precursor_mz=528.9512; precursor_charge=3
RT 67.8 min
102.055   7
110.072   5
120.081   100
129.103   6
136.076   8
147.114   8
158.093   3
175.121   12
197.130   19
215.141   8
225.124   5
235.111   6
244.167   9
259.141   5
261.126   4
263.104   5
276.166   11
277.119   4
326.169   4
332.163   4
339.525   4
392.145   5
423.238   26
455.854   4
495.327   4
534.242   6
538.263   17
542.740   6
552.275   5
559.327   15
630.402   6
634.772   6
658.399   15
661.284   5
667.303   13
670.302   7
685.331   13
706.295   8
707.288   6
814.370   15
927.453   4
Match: KPYAVVLFDEFEK
How sure: 0.99
PTMs: none | Precursor error: +5.2 ppm | Bond coverage: 6 of 12 | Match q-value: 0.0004 | Organism: Saccharomyces cerevisiae
Identified fragments: 102.06 E immonium; 120.08 F immonium; 129.10 y1-H2O; 136.08 Y immonium; 147.11 y1; 235.11 internal YA; 261.13 internal PY; 263.10 internal FD; 277.12 internal EF; 332.16 internal PYA; 552.28 y4; 559.33 b5; 630.40 a6; 658.40 b6; 667.30 y5; 814.37 y6; 927.45 y7

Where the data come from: Taxonomy: Saccharomyces cerevisiae. Recorded for this sample: material: mitochondria; genotype: wild type; method: Orbitrap Exploris 480, DDA positive mode. Proteins were subjected to digestion with trypsin. Peptides were fragmented with HCD.